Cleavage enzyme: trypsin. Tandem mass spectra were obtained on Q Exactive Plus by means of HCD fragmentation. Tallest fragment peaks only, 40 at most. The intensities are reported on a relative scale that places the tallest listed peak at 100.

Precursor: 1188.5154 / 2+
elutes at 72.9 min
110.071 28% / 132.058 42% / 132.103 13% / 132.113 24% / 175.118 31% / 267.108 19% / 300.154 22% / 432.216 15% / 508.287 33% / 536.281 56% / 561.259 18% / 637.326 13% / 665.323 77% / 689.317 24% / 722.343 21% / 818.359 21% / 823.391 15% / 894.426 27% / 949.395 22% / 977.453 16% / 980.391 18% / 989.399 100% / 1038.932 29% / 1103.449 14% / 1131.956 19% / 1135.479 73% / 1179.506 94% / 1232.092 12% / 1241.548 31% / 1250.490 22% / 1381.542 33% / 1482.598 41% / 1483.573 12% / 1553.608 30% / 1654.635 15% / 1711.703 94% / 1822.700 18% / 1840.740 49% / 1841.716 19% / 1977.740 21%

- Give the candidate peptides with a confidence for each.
  IGEVHEGTATMDWMEQEQER
Assignment confidence: secure
Other contenders: none found

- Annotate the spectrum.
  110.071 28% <immonium H> / 132.058 42% <?> / 132.103 13% <?> / 132.113 24% <?> / 175.118 31% <y(1)> / 267.108 19% <HE internal> / 300.154 22% <b(3)> / 432.216 15% <y(3)> / 508.287 33% <a(5)> / 536.281 56% <b(5)> / 561.259 18% <y(4)> / 637.326 13% <a(6)> / 665.323 77% <b(6)> / 689.317 24% <y(5)> / 722.343 21% <b(7)> / 818.359 21% <y(6)> / 823.391 15% <b(8)> / 894.426 27% <b(9)> / 949.395 22% <y(7)> / 977.453 16% <b(10)-18> / 980.391 18% <y(16)-18(2+)> / 989.399 100% <y(16)(2+)> / 1038.932 29% <y(17)(2+)> / 1103.449 14% <y(18)(2+)> / 1131.956 19% <y(19)(2+)> / 1135.479 73% <y(8)> / 1179.506 94% <precursor-18(2+)> / 1232.092 12% <?> / 1241.548 31% <b(12)> / 1250.490 22% <y(9)> / 1381.542 33% <y(10)> / 1482.598 41% <y(11)> / 1483.573 12% <?> / 1553.608 30% <y(12)> / 1654.635 15% <?> / 1711.703 94% <y(14)> / 1822.700 18% <?> / 1840.740 49% <y(15)> / 1841.716 19% <?> / 1977.740 21% <?>

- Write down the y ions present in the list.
  y1, y3, y4, y5, y6, y7, y8, y9, y10, y11, y12, y14, y15, y16, y17, y18 and y19.

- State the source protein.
  Elongation factor G, chloroplastic (AXG93_4577s1040, A0A176W5Y1), residues 132 to 151.